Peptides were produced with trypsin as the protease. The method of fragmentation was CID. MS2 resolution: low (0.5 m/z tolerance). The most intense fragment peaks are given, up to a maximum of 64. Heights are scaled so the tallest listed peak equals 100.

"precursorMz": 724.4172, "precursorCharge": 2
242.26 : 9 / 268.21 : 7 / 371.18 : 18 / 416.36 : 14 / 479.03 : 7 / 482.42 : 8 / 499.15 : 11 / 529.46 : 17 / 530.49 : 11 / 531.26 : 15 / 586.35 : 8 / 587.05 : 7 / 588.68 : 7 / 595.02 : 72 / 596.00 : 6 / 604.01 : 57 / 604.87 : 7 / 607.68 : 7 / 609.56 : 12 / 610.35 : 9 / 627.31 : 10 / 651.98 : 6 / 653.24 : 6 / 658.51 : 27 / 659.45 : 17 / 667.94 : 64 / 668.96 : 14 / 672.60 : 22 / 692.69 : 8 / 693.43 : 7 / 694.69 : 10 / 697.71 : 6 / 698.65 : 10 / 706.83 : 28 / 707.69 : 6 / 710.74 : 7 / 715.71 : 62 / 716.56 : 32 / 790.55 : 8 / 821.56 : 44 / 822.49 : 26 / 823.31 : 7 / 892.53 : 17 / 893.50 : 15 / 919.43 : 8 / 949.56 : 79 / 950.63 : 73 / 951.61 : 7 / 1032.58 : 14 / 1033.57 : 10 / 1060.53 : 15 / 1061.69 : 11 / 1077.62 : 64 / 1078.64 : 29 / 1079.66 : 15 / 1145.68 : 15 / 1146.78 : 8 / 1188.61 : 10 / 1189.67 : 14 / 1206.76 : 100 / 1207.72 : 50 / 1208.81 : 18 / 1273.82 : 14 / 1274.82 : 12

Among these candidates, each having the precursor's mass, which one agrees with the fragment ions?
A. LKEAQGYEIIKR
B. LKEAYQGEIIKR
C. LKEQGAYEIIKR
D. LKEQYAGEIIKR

The answer is C.

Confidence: high
Fragment annotation:
416.36,y3 +IKR
529.46,y4 +I
658.51,y5 +E
821.56,y6 +Y
892.53,y7 +A
949.56,y8 +G
1077.62,y9 +Q
1206.76,y10 +E
604.01,y10++
667.94,y11++ +K
242.26,b2 +LK
371.18,b3 +E
627.31,b6 +QGA
790.55,b7 +Y
919.43,b8 +E
1032.58,b9 +I
1145.68,b10 +I
1273.82,b11 +K
1189.67,y10-NH3
595.02,y10-H2O++
482.42,b4-NH3
715.71,prec-H2O++
822.49,y6 isotope
1033.57,b9 isotope
1078.64,y9 isotope
1146.78,b10 isotope
1207.72,y10 isotope
1274.82,b11 isotope